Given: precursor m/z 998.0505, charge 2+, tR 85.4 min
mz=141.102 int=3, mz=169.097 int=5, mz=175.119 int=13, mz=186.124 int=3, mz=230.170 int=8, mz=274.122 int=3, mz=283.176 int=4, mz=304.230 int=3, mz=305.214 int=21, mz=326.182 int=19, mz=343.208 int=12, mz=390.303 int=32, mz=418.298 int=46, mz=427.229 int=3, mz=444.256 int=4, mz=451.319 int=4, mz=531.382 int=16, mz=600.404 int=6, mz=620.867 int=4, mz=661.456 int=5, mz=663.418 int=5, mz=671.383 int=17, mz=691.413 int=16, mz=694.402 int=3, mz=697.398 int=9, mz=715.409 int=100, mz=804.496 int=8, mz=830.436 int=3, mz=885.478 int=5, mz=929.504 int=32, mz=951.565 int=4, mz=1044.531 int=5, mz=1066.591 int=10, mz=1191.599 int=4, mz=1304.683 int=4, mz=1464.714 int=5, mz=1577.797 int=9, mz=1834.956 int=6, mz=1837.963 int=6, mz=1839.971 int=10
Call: (+304.21)-ILC(+57.02)LFDVDGTLTPAR
Confidence in the match: almost certain
Elemental formula: C83[13C]7H148N20[15N]2O26S; Error: +1.7 ppm; Intensity explained: 82%; Backbone bonds with an ion: 11 of 14; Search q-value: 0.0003; From protein: Phosphomannomutase (Pmm1, A6HT35); Location: 14-28; Taxon: Rattus norvegicus; Neutral mass: 1994.086 Da; Order taken from the database: G9-L11, P13-A14
Fragment ions:
y(1)	175.12
y(3)	343.21
y(4)	444.26
y(7)	715.41
y(8)	830.44
y(9)	929.50
y(10)	1044.53
y(11)	1191.60
y(12)	1304.68
y(13)	1464.71
y(14)	1577.80
b(1)	418.30
b(2)	531.38
b(3)	691.41
b(4)	804.50
b(5)	951.57
b(6)	1066.59
y(3)-17	326.18
y(4)-17	427.23
y(7)-18	697.40
a(1)	390.30
a(3)	663.42
int(PA-28)	141.10
int(PA)	169.10
int(LC(+57.02))	274.12
whole tag	305.21

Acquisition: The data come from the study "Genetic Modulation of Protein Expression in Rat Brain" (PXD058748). The biological source of the sample is Rattus norvegicus. Sample details: material: whole brain. The sample was digested using trypsin. Instrument: Orbitrap Fusion, HCD.